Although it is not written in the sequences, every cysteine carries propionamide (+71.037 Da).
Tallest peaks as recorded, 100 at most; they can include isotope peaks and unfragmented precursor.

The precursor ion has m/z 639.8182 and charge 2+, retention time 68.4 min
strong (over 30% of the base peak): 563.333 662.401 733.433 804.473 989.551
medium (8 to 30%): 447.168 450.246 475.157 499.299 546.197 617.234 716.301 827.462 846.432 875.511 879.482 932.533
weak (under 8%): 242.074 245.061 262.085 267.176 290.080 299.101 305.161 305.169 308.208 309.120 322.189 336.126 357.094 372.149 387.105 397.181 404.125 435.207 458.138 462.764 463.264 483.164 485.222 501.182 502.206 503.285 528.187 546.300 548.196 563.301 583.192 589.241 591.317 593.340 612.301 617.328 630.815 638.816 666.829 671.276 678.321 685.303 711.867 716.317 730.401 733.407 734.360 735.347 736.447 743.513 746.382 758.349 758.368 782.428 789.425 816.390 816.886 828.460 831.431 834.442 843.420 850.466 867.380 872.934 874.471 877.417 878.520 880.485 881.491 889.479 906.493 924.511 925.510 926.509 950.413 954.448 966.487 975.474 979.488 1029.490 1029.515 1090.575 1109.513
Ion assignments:
- 322.19: y2 +FR
- 450.25: y4 +GA
- 563.33: y5 +L
- 662.40: y6 +V
- 733.43: y7 +A
- 804.47: y8 +A
- 875.51: y9 +A
- 932.53: y10 +G
- 989.55: y11 +G
- 290.08: b2 +DC
- 404.13: b4 +GG
- 475.16: b5 +A
- 546.20: b6 +A
- 617.23: b7 +A
- 716.30: b8 +V
- 305.16: y2-NH3
- 546.30: y5-NH3
- 528.19: b6-H2O
- 262.09: a2
- 447.17: a5
- 589.24: a7
- 630.82: p-H2O^2
What it could be:
* DCGGAAAVLGAFR	very high, 99%
Matched intensity: 59%
Backbone bonds with an ion: 9 of 12
Source protein: Probable aminopeptidase NPEPL1 (NPEPL1, Q8NDH3)
Measured neutral mass: 1277.622 Da

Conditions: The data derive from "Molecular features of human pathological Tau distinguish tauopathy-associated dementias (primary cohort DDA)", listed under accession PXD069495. Taxonomy: Homo sapiens. Conditions of this sample: material: cerebral cortex; clinical group: Alzheimer disease; extract: sarkosyl-insoluble fraction. The digestion used trypsin. The mass spectrometer was timsTOF Pro.